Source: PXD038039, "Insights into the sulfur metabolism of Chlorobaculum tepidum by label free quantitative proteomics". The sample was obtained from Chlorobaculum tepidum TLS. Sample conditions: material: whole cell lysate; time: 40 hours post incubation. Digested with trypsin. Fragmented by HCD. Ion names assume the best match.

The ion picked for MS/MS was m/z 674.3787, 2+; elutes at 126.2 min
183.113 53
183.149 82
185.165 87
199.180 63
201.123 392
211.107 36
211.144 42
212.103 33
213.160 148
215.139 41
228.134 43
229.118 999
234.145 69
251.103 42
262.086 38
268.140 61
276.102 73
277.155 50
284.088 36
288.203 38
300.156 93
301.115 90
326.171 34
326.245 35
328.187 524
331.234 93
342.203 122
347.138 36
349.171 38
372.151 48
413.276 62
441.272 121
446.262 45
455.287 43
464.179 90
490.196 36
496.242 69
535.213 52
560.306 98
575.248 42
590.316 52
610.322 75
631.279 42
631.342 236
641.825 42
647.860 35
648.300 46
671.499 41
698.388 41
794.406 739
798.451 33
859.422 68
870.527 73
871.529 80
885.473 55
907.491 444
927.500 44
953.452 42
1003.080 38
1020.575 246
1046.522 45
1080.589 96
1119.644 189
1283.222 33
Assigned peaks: 331.234 y(3), 446.262 y(4), 560.306 y(5), 631.342 y(6), 794.406 y(7), 907.491 y(8), 1020.575 y(9), 1119.644 y(10), 229.118 b(2), 328.187 b(3), 441.272 b(4), 211.107 b(2)-H2O, 885.473 b(8)-NH3, 201.123 a(2), 413.276 a(4), 185.165 VL-CO internal, 213.160 VL internal, 277.155 IY internal, 300.156 DAL internal, 301.115 AND internal, 326.245 VLI internal, 342.203 EVL internal, 372.151 ANDA internal, 455.287 EVLI internal, 464.179 YAND internal
Sequence: VEVLIYANDALK (prob. 0.99)
Share of listed intensity explained: 72%; From protein: OmpA family protein (CT1353, Q8KCR0); Location: 210-221; Organism: Chlorobaculum tepidum; Neutral mass: 1346.743 Da